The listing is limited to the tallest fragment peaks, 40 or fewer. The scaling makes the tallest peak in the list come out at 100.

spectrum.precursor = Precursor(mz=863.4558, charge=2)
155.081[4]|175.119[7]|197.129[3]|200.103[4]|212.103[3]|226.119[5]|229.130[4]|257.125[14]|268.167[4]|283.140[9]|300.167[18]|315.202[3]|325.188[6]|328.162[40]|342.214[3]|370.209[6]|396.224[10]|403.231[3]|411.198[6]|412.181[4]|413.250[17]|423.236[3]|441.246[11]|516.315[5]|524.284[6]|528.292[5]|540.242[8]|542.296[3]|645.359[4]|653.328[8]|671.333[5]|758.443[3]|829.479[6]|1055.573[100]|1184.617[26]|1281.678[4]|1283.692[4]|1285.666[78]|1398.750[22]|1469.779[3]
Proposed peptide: AGAGAITEPEALEIVER [0.99]
Chemical formula: C74H124N20O27 | Calculated mass: 1724.8945 Da | Precursor mass error: +1.5 ppm | Share of listed intensity explained: 83% | Bonds covered: 12 of 16 | From protein: Circularly permuted type 2 ATP-grasp protein (F7D13_13610, A0ABX6EMB2) | Protein positions: 636-652 | Neutral mass: 1724.897 Da | Order taken from the database: A1-A3, P9-E10, V15-E16
Peak labels:
- 175.119: y1
- 200.103: b3
- 229.130: a4
- 257.125: b4
- 300.167: a5
- 328.162: b5
- 403.231: y3
- 413.250: a6
- 423.236: b6-H2O
- 441.246: b6
- 516.315: y4
- 524.284: b7-H2O
- 528.292: y9++
- 542.296: b7
- 645.359: y5
- 653.328: b8-H2O
- 671.333: b8
- 758.443: y6
- 829.479: y7
- 1055.573: y9
- 1184.617: y10
- 1285.666: y11
- 1398.750: y12
- 1469.779: y13

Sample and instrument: In terms of species, the sample is from Methylocystis hydrogenophila. Sample details: strain: SC2; material: cells. Proteolysis: trypsin. Acquired on Q Exactive.